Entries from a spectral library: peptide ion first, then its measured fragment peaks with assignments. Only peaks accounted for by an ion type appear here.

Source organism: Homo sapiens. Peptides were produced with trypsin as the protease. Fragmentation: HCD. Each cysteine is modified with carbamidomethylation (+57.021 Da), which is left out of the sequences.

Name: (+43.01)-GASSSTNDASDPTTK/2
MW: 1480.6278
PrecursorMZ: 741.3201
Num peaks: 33
101.035 14 b1
129.102 5 y1-H2O
144.077 8 a2
147.077 5 int SS-CO
147.113 8 y1
157.061 9 int SS-H2O
172.072 71 b2
175.072 5 int SS
185.092 7 int DP-CO
198.087 6 int TN-H2O
213.087 12 int DP
216.098 7 int TN
231.109 19 a3
241.093 44 b3-H2O
248.160 12 y2
259.104 47 b3
328.126 57 b4-H2O
346.137 11 b4
415.157 20 b5-H2O
428.250 7 y4-H2O
446.261 100 y4
516.205 9 b6-H2O
561.288 20 y5
648.320 34 y6
719.357 30 y7
834.385 29 y8
948.427 47 y9
1049.474 41 y10
1118.492 5 y11-H2O
1119.486 5 y11-NH3
1136.507 48 y11
1223.537 30 y12
1310.574 6 y13
Match confidence: 99%

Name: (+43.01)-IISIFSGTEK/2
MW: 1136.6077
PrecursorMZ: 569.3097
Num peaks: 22
102.055 1 imm E
120.081 3 imm F
129.102 100 a1
147.113 2 y1
157.097 91 b1
173.128 2 int IS-CO
201.123 2 int IS
242.186 2 a2
270.181 26 b2
334.666 2 y6^2+
339.202 30 b3-H2O
357.213 10 b3
377.203 2 y3
434.224 8 y4
452.286 7 b4-H2O
521.257 16 y5
668.324 55 y6
781.407 16 y7
850.427 5 y8-H2O
868.440 87 y8
963.510 2 y9-H2O
981.523 35 y9
Match confidence: 99%

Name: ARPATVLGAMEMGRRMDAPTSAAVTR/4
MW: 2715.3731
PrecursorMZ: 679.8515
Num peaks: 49
141.104 3 int PA-CO
169.098 4 int PA
175.120 11 y1
211.120 30 b2-NH3
228.146 19 b2
259.141 4 y2-NH3
270.145 3 int PAT
383.733 4 b8^2+
401.725 4 y8^2+
446.273 4 y4
497.286 3 b5
517.309 4 y5
533.286 3 b15^3+
540.611 7 y15^3+
540.943 8 y15^3+ isotope
568.356 3 a6
596.356 9 b6
604.347 7 y6
615.310 100 b17^3+
623.067 3 y24^4+
623.318 3 y24^4+ isotope
638.989 13 b18^3+
675.350 7 precursor-H2O^4+
675.602 11 precursor-NH3^4+
675.852 12 precursor-NH3^4+ isotope
705.392 5 y7
709.435 3 b7
736.378 2 y14-NH3^2+
740.708 2 y21^3+
757.712 3 b22^3+
766.466 4 b8
774.396 6 y22^3+
781.392 6 b23^3+
785.422 7 y8-NH3
798.068 2 y23^3+
801.888 3 y15-NH3^2+
802.443 27 y8
814.411 8 b24^3+
830.422 56 y24^3+
837.505 5 b9
848.102 5 b25^3+
848.433 11 b25^3+ isotope
866.427 5 y16-NH3^2+
873.482 55 y9
913.945 6 b17-NH3^2+
922.468 3 b17^2+
931.940 3 y17-NH3^2+
949.467 7 b18-NH3^2+
995.961 4 y19-NH3^2+
Match confidence: 99%

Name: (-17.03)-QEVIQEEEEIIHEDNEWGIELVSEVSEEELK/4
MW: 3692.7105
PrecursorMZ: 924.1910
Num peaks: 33
129.103 4 y1-H2O
130.087 5 y1-NH3
147.113 8 y1
159.092 20 imm W
171.113 4 int GI
185.166 5 int VI-CO
213.161 5 int VI
217.083 7 int SE
241.084 6 b2
242.151 5 int IQ
243.134 9 int EI
258.109 11 int QE
259.091 7 int EE
260.198 7 y2
300.157 5 int GIE
312.157 10 a3
340.152 33 b3
371.230 5 y3-H2O
425.242 28 a4
453.233 44 b4
486.233 6 int EWGI
518.284 9 y4
581.287 6 b5
647.327 20 y5
710.340 19 b6
734.361 58 y6
833.432 43 y7
962.469 37 y8
974.434 7 b16^2+
1049.505 100 y9
1095.978 8 b18^2+
1148.570 36 y10
1261.660 9 y11
Match confidence: 99%